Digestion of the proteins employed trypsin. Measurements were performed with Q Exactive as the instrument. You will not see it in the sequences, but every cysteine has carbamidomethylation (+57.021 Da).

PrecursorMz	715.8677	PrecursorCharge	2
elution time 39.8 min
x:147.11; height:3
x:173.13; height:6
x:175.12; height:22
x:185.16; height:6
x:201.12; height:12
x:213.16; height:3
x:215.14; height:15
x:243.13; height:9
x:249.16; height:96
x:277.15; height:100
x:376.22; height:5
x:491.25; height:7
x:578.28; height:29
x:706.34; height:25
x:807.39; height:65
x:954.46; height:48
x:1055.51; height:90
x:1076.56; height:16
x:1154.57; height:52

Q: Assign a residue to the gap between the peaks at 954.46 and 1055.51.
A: With a residue mass of 101.05, threonine (T) matches the gap of 101.05.

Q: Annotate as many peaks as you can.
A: 277.15 b_2 | 249.16 a_2 | 1055.51 y_10 | 807.39 y_8 | 1154.57 y_11 | 954.46 y_9 | 578.28 y_6 | 706.34 y_7 | 175.12 y_1 | 201.12 internal-VT | 491.25 y_5 | 185.16 internal-LV-CO | 173.13 internal-VT-CO | 376.22 b_3 | 213.16 internal-LV

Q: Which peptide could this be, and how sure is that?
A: YLVTFTQSGTSAR
Probability: 99%

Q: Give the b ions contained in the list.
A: b2 and b3.

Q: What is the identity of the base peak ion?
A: The peak at m/z 277.15 comes from b_2, that is, the first 2 residues (YL), charge 1+.